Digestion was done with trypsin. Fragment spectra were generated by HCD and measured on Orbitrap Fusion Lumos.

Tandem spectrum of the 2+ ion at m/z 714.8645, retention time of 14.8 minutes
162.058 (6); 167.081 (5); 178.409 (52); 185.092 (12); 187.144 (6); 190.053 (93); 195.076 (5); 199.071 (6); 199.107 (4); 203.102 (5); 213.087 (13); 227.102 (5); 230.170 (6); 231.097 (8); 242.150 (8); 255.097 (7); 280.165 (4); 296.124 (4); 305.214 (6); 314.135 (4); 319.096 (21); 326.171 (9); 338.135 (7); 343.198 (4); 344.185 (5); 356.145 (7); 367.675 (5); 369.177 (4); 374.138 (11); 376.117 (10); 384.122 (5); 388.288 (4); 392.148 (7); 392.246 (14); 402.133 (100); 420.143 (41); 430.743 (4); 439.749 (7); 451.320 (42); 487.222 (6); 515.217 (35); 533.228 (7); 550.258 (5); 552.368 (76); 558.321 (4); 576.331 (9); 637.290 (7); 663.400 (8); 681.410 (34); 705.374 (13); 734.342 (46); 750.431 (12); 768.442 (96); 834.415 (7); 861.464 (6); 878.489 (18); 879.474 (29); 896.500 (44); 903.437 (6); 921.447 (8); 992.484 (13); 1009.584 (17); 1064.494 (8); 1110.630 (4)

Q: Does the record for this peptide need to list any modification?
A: Yes, report acetylation on the N-terminus, oxidation on M1 and a TMTpro tag on K9.

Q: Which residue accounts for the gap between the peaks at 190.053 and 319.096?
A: A difference of 129.043 is observed; it matches glutamate (E), residue mass 129.043.

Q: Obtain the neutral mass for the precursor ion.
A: It is 1427.714 Da, since (m/z − 1.00728) × 2 gives that value.

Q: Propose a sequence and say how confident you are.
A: [Acetyl]-M[Oxidation]ETLQSETK[TMTpro]
Posterior probability: 99%
Lower-ranked matches: -

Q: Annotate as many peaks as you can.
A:
mz,ion
162.06,a1
190.05,b1
203.10,int. ET-28
213.09,int. ET-18
231.10,int. ET
242.15,int. LQ
255.10,b2-64
305.21,whole tag
319.10,b2
343.20,int. TLQ
356.15,b3-64
392.15,a3
402.13,b3-18
420.14,b3
439.75,y5-18^2+
451.32,y1
515.22,b4-18
533.23,b4
552.37,y2
663.40,y3-18
681.41,y3
750.43,y4-18
768.44,y4
878.49,y5-18
879.47,y5-17
896.50,y5
1009.58,y6
1110.63,y7
Apparently also in the isolation window: [TMTpro]-SPSEESAPTTSPESVSGSVPSSGSSGR, charge 4, m/z 714.34; its peaks: y6 550.26, b3 576.33, y7 637.29, b4 705.37, y8 734.34, b5 834.42, b6 921.45, b7 992.48, y12 1064.49